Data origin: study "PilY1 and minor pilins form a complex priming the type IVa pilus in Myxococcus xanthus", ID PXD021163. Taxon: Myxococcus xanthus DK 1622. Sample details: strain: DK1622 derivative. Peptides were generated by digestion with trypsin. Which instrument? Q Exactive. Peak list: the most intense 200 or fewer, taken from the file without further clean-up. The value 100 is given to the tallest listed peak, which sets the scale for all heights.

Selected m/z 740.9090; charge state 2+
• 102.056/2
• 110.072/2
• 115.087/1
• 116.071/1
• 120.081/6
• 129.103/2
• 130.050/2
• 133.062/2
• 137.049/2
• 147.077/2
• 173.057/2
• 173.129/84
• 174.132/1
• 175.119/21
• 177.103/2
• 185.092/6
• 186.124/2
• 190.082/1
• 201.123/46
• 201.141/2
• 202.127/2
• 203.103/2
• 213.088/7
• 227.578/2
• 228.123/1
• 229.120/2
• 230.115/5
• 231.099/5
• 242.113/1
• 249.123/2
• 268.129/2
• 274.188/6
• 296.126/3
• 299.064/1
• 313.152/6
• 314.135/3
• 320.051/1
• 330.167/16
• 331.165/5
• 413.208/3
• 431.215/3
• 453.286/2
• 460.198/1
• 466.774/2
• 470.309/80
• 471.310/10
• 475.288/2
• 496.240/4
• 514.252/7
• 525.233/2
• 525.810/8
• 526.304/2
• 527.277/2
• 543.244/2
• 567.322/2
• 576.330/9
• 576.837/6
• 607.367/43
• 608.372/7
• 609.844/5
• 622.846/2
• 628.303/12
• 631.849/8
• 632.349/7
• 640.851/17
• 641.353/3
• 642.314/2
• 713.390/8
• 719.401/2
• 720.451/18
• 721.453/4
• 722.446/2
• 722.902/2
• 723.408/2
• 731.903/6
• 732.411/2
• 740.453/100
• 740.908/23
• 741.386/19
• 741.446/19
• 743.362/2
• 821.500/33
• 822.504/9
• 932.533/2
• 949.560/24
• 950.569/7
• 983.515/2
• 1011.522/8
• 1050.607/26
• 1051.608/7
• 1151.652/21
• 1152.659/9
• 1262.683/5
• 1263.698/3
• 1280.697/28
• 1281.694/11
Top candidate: TVETTQTLHPVVR
Conf.: very strong, 99%
PTMs: none
Calculated mass: 1479.8045 Da
Explained intensity: 73%
Cleavages seen: 10 of 12
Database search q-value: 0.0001
Order taken from the database: T1-V2, P10-V11
Marked peaks:
- 102.056: E immonium
- 110.072: H immonium
- 173.129: a(2)
- 174.132: a(2) 13C
- 175.119: y(1)
- 185.092: internal TT-H2O
- 201.123: b(2)
- 202.127: b(2) 13C
- 203.103: internal TT
- 213.088: internal ET-H2O
- 229.120: internal VE
- 230.115: internal TQ
- 231.099: internal ET
- 274.188: y(2)
- 330.167: b(3)
- 413.208: b(4)-H2O
- 431.215: b(4)
- 453.286: y(4)-NH3
- 466.774: y(8)-NH3²⁺
- 470.309: y(4)
- 471.310: y(4) 13C
- 475.288: y(8)²⁺
- 514.252: b(5)-H2O
- 525.810: y(9)²⁺
- 567.322: y(10)-H2O²⁺
- 576.330: y(10)²⁺
- 576.837: y(10)²⁺ 13C
- 607.367: y(5)
- 608.372: y(5) 13C
- 631.849: y(11)-H2O²⁺
- 632.349: y(11)-H2O²⁺ 13C
- 640.851: y(11)²⁺
- 641.353: y(11)²⁺ 13C
- 642.314: b(6)-H2O
- 720.451: y(6)
- 721.453: y(6) 13C
- 731.903: precursor-H2O²⁺
- 732.411: precursor-H2O²⁺ 13C
- 740.908: precursor²⁺
- 743.362: b(7)-H2O
- 821.500: y(7)
- 822.504: y(7) 13C
- 932.533: y(8)-NH3
- 949.560: y(8)
- 950.569: y(8) 13C
- 983.515: a(9)
- 1011.522: b(9)
- 1050.607: y(9)
- 1051.608: y(9) 13C
- 1151.652: y(10)
- 1152.659: y(10) 13C
- 1262.683: y(11)-H2O
- 1280.697: y(11)
- 1281.694: y(11) 13C